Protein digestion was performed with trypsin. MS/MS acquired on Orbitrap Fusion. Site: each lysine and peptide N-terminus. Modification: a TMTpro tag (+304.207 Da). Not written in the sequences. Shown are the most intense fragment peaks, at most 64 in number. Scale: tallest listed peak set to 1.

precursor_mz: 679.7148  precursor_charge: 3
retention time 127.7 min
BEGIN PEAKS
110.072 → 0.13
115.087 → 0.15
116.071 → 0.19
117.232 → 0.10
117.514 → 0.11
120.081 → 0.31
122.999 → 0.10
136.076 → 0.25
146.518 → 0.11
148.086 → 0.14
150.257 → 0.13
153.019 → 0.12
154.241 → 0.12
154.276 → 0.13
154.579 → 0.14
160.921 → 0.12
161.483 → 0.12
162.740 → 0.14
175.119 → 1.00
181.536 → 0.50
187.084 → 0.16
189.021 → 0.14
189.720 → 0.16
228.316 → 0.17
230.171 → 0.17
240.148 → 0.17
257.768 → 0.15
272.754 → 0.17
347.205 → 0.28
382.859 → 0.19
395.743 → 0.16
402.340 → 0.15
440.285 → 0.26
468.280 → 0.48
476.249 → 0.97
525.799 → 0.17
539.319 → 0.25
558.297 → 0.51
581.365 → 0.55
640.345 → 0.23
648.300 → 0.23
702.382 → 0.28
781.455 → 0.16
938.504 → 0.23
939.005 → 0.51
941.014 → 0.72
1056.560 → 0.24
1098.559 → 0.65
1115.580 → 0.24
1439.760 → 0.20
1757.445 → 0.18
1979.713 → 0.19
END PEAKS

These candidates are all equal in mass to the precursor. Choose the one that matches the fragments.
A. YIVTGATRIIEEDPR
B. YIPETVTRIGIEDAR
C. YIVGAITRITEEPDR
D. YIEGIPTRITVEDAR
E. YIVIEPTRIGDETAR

E, which is YIVIEPTRIGDETAR. Tally of matched b and y ions: 3 for A, 3 for B, 3 for C, 3 for D and 9 for E.

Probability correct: 99%
Peak annotations: Y immonium 136.076, y1 175.119, y3 347.205, a1 440.285, b1 468.280, y4 476.249, y10²⁺ 558.297, b2 581.365, int PTRIGD 640.345, y6 648.300, b11²⁺ 781.455, y10-NH3 1098.559, y10 1115.580, y13-NH3 1439.760